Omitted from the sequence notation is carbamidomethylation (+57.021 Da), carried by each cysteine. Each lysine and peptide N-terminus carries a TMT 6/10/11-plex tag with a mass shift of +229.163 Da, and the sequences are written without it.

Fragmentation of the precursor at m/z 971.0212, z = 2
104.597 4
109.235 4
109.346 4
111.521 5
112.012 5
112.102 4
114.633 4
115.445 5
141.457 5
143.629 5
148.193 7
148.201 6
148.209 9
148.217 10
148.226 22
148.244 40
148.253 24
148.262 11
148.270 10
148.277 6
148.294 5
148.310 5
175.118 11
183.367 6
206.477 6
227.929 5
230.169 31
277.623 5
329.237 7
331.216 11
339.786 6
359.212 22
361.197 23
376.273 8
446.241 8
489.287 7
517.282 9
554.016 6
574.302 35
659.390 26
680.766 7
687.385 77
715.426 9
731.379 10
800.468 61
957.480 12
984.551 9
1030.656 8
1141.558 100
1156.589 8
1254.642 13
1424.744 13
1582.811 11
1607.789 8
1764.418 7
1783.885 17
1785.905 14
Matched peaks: 175.118 y1, 361.197 y2, 731.379 y5, 957.480 y7, 1141.558 y9, 1254.642 y10, 1424.744 y12, 1582.811 y14, 359.212 b1, 446.241 b2, 517.282 b3, 574.302 b4, 687.385 b5, 800.468 b6, 984.551 b8, 331.216 a1, 489.287 a3, 659.390 a5, 230.169 intact tag
Best match: ESAGLIPSPELQEWR 99%
Mods: only the fixed ones | Error: +3.7 ppm | Share of listed intensity explained: 60% | Bonds covered: 10 of 14 | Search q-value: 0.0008 | Source protein: 55 kDa erythrocyte membrane protein (MPP1, A0ABI7VTB0) | Protein's organism: Felis catus | Order taken from the database: P7-S8, P9-E10, L11-E13

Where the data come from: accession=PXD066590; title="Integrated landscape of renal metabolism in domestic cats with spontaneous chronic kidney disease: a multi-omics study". Derived from Felis catus. The peptides come from proteins digested with trypsin. The mass spectrometer used for acquisition was Orbitrap Fusion Lumos.